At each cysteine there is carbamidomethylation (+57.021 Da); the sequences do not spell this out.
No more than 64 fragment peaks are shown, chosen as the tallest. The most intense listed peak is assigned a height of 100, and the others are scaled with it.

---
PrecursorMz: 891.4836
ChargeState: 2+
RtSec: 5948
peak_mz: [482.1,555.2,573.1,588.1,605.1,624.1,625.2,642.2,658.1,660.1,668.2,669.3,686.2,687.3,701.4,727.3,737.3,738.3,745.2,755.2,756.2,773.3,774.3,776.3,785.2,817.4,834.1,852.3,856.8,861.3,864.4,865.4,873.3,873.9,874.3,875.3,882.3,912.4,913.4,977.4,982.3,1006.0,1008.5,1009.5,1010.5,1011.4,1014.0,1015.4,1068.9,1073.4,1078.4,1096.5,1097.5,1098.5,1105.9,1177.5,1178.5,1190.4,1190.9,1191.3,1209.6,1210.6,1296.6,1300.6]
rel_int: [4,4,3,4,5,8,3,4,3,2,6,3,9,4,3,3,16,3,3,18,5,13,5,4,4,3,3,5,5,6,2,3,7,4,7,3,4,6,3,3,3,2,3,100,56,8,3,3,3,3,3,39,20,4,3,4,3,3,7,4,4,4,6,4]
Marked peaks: 605.1 is y4, 912.4 is y7 +PPL, 1009.5 is y8 +P, 1096.5 is y9 +S, 1209.6 is y10 +L, 1296.6 is y11 +S, 686.2 is b7, 773.3 is b8 +S, 1177.5 is b12, 555.2 is b6-H2O, 668.2 is b7-H2O, 755.2 is b8-H2O, 852.3 is b9-H2O, 687.3 is b7 M+1, 756.2 is b8-H2O M+1, 774.3 is b8 M+1, 913.4 is y7 M+1, 1010.5 is y8 M+1, 1097.5 is y9 M+1, 1178.5 is b12 M+1, 1210.6 is y10 M+1
First choice: VLSGESLSPPPLWLMR
P(correct): 90%
PTMs: none
Calculated monoisotopic mass: 1780.9546 Da
Precursor mass error: -1.1 ppm
Bond coverage: 6 of 15
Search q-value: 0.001
Observed mass: 1780.953 Da
Order not shown by the fragments: V1-E5, P10-L12, W13-R16

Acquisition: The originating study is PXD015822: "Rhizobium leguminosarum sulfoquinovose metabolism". Taxon: Rhizobium cf. leguminosarum. The sample: material: whole cell lysate; treatment: sulfoquinovose. The protease here was trypsin. Setup: LTQ Orbitrap Elite, CID. Fragment masses are of low resolution, good to about 0.5 m/z.